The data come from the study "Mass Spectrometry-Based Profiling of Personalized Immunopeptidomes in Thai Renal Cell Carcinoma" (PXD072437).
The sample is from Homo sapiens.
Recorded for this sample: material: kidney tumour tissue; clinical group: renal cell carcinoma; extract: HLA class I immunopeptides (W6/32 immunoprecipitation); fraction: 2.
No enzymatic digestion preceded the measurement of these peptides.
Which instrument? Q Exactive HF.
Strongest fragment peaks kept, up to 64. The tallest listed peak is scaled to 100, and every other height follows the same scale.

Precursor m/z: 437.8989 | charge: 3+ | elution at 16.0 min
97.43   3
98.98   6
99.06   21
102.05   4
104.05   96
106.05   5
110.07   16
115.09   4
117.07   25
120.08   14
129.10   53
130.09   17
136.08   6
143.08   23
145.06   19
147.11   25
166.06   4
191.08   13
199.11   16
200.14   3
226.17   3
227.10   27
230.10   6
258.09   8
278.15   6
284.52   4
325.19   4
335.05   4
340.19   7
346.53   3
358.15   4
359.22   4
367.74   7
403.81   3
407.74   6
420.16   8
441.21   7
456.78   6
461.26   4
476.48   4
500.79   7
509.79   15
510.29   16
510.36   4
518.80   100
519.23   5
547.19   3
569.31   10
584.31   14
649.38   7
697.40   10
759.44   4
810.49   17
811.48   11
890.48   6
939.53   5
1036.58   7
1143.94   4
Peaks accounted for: y(1) = 147.11, y(2) = 278.15, y(3) = 441.21, y(4) = 569.31, y(5) = 697.40, y(6) = 810.49, y(7) = 939.53, y(8) = 1036.58, y(8)++ = 518.80, y(9)++ = 584.31, b(2) = 145.06, y(1)-H2O = 129.10, y(1)-NH3 = 130.09, y(7)-H2O++ = 461.26, y(8)-H2O++ = 509.79, b(3)-H2O = 258.09, a(2) = 117.07, internal PE-CO = 199.11, internal PE = 227.10, internal PEL = 340.19, internal MPE = 358.15, internal PELKKY = 759.44, immonium E = 102.05, immonium M = 104.05, immonium Y = 136.08
Suggested sequence: GSMPELKKYMK - 99%
Mods: none | Theoretical neutral mass: 1310.6727 Da | Error: +1.7 ppm | Cleavages seen: 9 of 10 | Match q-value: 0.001 | Protein match: Leucine--tRNA ligase, cytoplasmic (LARS1, Q9P2J5) | Residues: 977-987 | Taxon: Homo sapiens